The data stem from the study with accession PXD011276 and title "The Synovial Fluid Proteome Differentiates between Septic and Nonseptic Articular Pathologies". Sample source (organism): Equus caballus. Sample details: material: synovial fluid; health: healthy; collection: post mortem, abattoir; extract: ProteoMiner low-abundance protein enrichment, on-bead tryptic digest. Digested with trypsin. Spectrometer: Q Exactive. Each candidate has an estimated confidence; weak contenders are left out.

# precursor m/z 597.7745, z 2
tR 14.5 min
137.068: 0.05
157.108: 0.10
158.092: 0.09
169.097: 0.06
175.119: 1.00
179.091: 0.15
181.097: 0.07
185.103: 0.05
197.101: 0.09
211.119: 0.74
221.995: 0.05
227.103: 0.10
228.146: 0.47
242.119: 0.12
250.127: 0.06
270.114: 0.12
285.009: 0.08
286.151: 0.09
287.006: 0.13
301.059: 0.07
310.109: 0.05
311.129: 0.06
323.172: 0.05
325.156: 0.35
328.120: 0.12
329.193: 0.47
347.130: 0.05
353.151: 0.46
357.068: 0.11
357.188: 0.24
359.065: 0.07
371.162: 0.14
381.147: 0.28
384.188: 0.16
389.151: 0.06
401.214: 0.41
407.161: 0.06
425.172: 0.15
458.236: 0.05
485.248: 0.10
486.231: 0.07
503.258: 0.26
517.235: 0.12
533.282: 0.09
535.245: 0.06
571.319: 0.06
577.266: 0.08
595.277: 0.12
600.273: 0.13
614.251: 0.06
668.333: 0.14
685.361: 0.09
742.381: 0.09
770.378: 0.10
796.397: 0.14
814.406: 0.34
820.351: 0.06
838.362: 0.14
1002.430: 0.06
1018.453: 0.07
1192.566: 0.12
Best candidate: AREENAVPER with an aluminium ion in place of three protons (+23.958 Da) (unlocalised) [90%]
Source protein: Inter-alpha-trypsin inhibitor heavy chain H3 (ITIH3, F7AE68)
Taxon: Equus caballus
Neutral mass: 1193.534 Da
Peak annotations:
| m/z | ion |
|---|---|
| 175.119 | y1 |
| 211.119 | b2-NH3 |
| 228.146 | b2 |
| 329.193 | a3 |
| 357.188 | b3 |
| 425.172 | y3 |
| 838.362 | y7 |
| 600.273 | b5 |
| 595.277 | y5 |
| 328.120 | y2 |
| 770.378 | b7 |
| 157.108 | y1-H2O |
| 286.151 | int RE |
| 158.092 | y1-NH3 |
| 742.381 | a7 |
| 577.266 | y5-H2O |
| 486.231 | b4 |
| 407.161 | y3-H2O |
| 820.351 | y7-H2O |
| 1002.430 | b9-H2O |
| 310.109 | y2-H2O |
| 458.236 | a4 |